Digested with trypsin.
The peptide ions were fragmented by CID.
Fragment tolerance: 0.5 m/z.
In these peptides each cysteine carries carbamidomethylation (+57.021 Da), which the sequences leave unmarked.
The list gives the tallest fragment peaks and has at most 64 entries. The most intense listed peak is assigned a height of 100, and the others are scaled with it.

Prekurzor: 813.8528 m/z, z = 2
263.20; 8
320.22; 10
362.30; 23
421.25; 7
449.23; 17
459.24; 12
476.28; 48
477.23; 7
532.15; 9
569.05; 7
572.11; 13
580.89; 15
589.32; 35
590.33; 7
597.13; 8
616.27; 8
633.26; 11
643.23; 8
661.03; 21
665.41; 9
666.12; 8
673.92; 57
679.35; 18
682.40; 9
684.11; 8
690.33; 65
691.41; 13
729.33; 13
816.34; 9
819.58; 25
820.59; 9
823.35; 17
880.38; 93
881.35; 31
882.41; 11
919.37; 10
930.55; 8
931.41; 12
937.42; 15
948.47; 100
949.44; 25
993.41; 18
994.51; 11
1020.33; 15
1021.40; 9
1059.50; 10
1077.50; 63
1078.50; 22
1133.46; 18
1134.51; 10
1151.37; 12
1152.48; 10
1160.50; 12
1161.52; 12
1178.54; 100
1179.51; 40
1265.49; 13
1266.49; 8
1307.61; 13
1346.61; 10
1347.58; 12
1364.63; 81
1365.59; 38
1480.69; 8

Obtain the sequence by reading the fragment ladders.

Precursor m/z 813.8528, charge 2+, neutral mass 1625.691 Da.

For the y series, read from the C-terminus and start from water plus a proton (19.018):
y(n) 362.30: +343.28 = a gap (residues unknown)
y(n) 476.28: +113.98 = N
y(n) 589.32: +113.04 = L/I
y(n) 690.33: +101.01 = T
y(n) 819.58: +129.25 = E
y(n) 948.47: +128.89 = E
y(n) 1077.50: +129.03 = E
y(n) 1178.54: +101.04 = T
y(n) 1307.61: +129.07 = E
y(n) 1364.63: +57.02 = G
Difference between MH+ and the last y ion: 262.07 = possibly D + F, or D + M(+15.99), or M + M, or V + Y

b-ion series, N-terminus onward, starting at 1.007 (a proton):
b2 263.20: +262.19 = possibly D + F, or D + M(+15.99), or M + M, or V + Y
b3 320.22: +57.02 = G
b4 449.23: +129.01 = E
b6 679.35: +230.12 = possibly D + D, or E + T, or M + V
b8 937.42: +258.07 = a mass that would fit E + E
b10 1151.37: +213.95 = possibly D + V, or L/I + T
b11 1265.49: +114.12 = N
b13 1480.69: +215.20 = possibly K/Q + S, or N + T
From the last b ion up to MH+ less water: 128.00 = K/Q

That gives [262.19 Da]GETEEETLN[215.20 Da](K/Q); these steps do not settle the rest. I and L are not distinguished.

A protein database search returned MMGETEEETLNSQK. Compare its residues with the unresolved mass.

262.19 = MM (calculated 262.081)
215.20 = SQ (calculated 215.091)
Total: 1625.691 Da calculated, 1625.691 Da from the precursor.

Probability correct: 99%
Labelled peaks: 362.30 is y3 | 476.28 is y4 | 589.32 is y5 | 690.33 is y6 | 819.58 is y7 | 948.47 is y8 | 1077.50 is y9 | 1178.54 is y10 | 1307.61 is y11 | 1364.63 is y12 | 263.20 is b2 | 320.22 is b3 | 449.23 is b4 | 679.35 is b6 | 937.42 is b8 | 1151.37 is b10 | 1265.49 is b11 | 1480.69 is b13 | 459.24 is y4-NH3 | 930.55 is y8-H2O | 931.41 is y8-NH3 | 1059.50 is y9-H2O | 1346.61 is y12-H2O | 1347.58 is y12-NH3 | 673.92 is y12-H2O²⁺ | 532.15 is b5-H2O | 919.37 is b8-H2O | 1020.33 is b9-H2O | 1133.46 is b10-H2O | 421.25 is a4 | 477.23 is y4 iso1 | 590.33 is y5 iso1 | 691.41 is y6 iso1 | 820.59 is y7 iso1 | 949.44 is y8 iso1 | 1021.40 is b9-H2O iso1 | 1078.50 is y9 iso1 | 1134.51 is b10-H2O iso1 | 1152.48 is b10 iso1 | 1179.51 is y10 iso1 | 1266.49 is b11 iso1 | 1365.59 is y12 iso1